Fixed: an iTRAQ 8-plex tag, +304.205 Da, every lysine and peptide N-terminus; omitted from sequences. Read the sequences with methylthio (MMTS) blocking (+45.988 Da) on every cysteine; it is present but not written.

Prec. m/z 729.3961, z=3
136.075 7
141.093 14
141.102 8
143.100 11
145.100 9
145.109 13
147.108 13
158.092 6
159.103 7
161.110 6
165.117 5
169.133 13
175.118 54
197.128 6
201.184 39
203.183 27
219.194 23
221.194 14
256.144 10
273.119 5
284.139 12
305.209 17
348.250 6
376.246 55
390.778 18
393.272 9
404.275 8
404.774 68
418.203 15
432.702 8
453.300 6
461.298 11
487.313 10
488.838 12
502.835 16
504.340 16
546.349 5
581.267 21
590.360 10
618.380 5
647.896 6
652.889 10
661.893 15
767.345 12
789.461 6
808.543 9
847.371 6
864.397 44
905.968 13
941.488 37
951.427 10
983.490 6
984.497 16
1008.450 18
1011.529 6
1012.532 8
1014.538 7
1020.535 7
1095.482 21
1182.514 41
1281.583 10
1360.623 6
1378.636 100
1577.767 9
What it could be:
1. AKPVSSGSPWYGADR (confidence 99%)
Modifications: only the fixed ones | Calculated monoisotopic mass: 2185.1741 Da | Precursor mass error: -3.5 ppm | Share of listed intensity explained: 61% | Cleavages seen: 12 of 14
Peak labels:
136.075	imm Y
158.092	y1-NH3
169.133	internal PV-CO
175.118	y1
197.128	internal PV
256.144	internal PW-CO
273.119	y2-NH3
284.139	internal PW
348.250	a1
376.246	b1
404.774	b2++
418.203	y4
432.702	y7++
453.300	b3++
502.835	b4++
546.349	b5++
581.267	y5
618.380	b7++
652.889	b8-H2O++
661.893	b8++
767.345	y6
808.543	b2
847.371	y7-NH3
864.397	y7
905.968	y14++
951.427	y8
1008.450	y9
1095.482	y10
1182.514	y11
1281.583	y12
1360.623	y13-H2O
1378.636	y13

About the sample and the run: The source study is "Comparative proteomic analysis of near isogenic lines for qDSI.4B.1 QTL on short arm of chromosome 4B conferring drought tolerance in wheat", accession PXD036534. Sample from Triticum aestivum. Sample conditions: strain: near-isogenic line pair qDSI.4B.1-8; material: flag leaf; time: 7 days after anthesis; fraction: 8. Enzymatic digestion was performed using trypsin. Data acquired on Q Exactive HF.